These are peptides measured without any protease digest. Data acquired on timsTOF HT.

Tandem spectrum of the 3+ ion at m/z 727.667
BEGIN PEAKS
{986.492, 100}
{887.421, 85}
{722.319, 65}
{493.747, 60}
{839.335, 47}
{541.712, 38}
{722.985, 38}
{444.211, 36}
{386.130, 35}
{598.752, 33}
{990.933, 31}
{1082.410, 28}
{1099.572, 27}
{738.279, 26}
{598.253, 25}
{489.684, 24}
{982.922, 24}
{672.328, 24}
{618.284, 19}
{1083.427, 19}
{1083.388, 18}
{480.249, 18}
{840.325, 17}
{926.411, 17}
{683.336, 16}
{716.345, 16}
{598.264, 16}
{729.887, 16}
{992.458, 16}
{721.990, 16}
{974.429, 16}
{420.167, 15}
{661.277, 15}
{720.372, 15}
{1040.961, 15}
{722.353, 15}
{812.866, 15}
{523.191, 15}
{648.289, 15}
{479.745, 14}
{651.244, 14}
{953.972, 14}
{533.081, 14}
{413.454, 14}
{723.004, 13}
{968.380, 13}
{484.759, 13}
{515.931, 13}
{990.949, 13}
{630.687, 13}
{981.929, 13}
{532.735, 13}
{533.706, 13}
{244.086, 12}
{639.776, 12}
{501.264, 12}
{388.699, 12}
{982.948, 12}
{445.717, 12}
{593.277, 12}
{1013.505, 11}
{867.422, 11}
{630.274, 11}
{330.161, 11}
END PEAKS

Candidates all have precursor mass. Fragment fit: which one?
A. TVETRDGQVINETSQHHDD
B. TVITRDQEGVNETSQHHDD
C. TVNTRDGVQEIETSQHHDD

The peptide is TVETRDGQVINETSQHHDD (A). Matching b and y ions: 19 for A, 12 for B and 9 for C.

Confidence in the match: secure
Peaks accounted for:
- 386.130: y3
- 523.191: y4
- 651.244: y5
- 738.279: y6
- 839.335: y7
- 420.167: y7(2+)
- 968.380: y8
- 1082.410: y9
- 541.712: y9(2+)
- 598.253: y10(2+)
- 926.411: y16(2+)
- 990.933: y17(2+)
- 330.161: b3
- 887.421: b8
- 444.211: b8(2+)
- 986.492: b9
- 493.747: b9(2+)
- 1099.572: b10
- 722.353: b13(2+)
- 981.929: y17-H2O(2+)
- 721.990: precursor-NH3(3+)
- 598.752: y10(2+) isotope